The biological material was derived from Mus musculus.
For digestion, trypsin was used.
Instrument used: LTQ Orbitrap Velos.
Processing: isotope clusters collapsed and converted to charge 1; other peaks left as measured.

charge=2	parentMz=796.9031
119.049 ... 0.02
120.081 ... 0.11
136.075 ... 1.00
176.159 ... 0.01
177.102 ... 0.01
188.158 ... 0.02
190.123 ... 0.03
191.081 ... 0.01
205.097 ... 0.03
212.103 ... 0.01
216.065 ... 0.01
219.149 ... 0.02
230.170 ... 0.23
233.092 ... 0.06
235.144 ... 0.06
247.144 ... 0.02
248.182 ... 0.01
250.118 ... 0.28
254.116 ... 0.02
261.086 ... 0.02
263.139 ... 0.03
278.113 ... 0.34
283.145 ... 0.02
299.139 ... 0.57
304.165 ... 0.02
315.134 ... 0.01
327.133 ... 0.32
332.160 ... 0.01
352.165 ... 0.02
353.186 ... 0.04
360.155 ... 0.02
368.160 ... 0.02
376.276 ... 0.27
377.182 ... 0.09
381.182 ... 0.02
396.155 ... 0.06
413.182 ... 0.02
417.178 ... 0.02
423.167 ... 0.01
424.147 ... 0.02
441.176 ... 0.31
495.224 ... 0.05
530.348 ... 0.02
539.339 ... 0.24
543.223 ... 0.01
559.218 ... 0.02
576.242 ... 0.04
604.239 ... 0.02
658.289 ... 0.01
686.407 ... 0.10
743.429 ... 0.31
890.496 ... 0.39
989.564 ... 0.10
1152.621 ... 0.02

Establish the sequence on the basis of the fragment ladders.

Converting the precursor at m/z 796.9031 (2+) to neutral mass gives 1591.792 Da.

y series (read from the C-terminus; start 19.018, water plus a proton):
y1 376.276: +357.258 = K(+229.16)
y2 539.339: +163.063 = Y
y3 686.407: +147.068 = F
y4 743.429: +57.022 = G
y5 890.496: +147.067 = F
y6 989.564: +99.068 = V
y7 1152.621: +163.057 = Y
Remainder from the last y ion to MH+: 440.18 = an unread stretch

b-ion ladder, read starting at the N-terminus, from a single proton (1.007):
b2 327.133: +326.126 = a gap consistent with Y + Y
b3 441.176: +114.043 = N
b4 604.239: +163.063 = Y

These singly charged ions give only part of the sequence: <gap 326.126>NYVFGFYK(tmt).

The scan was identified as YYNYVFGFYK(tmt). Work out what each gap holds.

The gap of 326.126 is YY, calculated 326.127.
Whole peptide: calculated 1591.791 Da, measured 1591.792.

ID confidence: 0.99
Peaks accounted for:
- 376.276: y1
- 539.339: y2
- 686.407: y3
- 743.429: y4
- 890.496: y5
- 989.564: y6
- 1152.621: y7
- 327.133: b2
- 441.176: b3
- 604.239: b4
- 423.167: b3-H2O
- 424.147: b3-NH3
- 299.139: a2
- 413.182: a3
- 576.242: a4
- 177.102: FG-CO internal
- 205.097: FG internal
- 219.149: VF-CO internal
- 235.144: YV-CO internal
- 247.144: VF internal
- 250.118: YN-CO internal
- 263.139: YV internal
- 278.113: YN internal
- 304.165: VFG internal
- 352.165: FGF internal
- 368.160: GFY internal
- 377.182: NYV internal
- 120.081: immonium F
- 136.075: immonium Y
- 230.170: intact tag